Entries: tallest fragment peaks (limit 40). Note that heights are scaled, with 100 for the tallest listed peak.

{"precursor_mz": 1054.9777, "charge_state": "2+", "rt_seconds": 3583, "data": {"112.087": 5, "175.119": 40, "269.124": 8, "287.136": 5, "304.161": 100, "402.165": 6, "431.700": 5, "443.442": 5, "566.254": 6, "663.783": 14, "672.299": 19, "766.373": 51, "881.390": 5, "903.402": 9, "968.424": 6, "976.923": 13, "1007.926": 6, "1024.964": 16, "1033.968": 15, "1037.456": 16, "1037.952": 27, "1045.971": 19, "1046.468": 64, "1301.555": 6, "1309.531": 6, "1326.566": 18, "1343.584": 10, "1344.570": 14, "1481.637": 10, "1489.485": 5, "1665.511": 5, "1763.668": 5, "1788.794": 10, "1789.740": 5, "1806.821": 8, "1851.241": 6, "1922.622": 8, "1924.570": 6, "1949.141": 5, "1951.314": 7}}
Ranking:
- RRGEEHNWYDLSFDER, 0.99
Mods: none
Precursor mass error: -2.4 ppm
Explained intensity: 71%
Bonds covered: 8 of 15
Observed mass: 2107.941 Da
Stretches of unproven order: R2-E5, N7-Y9, L11-S12, F13-D14
Ions assigned: 112.087 imm R-NH3; 175.119 y(1); 287.136 y(2)-NH3; 304.161 y(2); 402.165 y(3)-NH3; 566.254 y(4); 663.783 b(10)-NH3++; 672.299 b(10)++; 766.373 y(6); 881.390 y(7); 903.402 b(14)++; 968.424 y(15)-NH3++; 976.923 y(15)++; 1045.971 p-H2O++; 1046.468 p-NH3++; 1326.566 b(10)-NH3; 1343.584 b(10); 1344.570 y(10); 1481.637 y(11); 1788.794 b(14)-NH3

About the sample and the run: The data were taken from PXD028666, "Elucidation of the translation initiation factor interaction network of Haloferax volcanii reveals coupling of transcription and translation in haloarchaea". The sample derives from Haloferax volcanii. The study maps the protein-protein interaction network of archaeal translation initiation factors and RNA polymerase subunits in Haloferax volcanii. N-terminally His6-tagged baits were overproduced in deletion or wild-type strains, affinity isolated under high salt, and co-isolated proteins identified by LC-MS/MS, with DHFR-overproducing and empty-vector strains as negative controls, in three biological replicates. Sample details: material: cytoplasmic extract, nickel affinity eluate; extract: His6-tag co-affinity isolation, tryptic digest. Proteolytic enzyme: trypsin. Recorded with HCD fragmentation (instrument: LTQ Orbitrap Velos).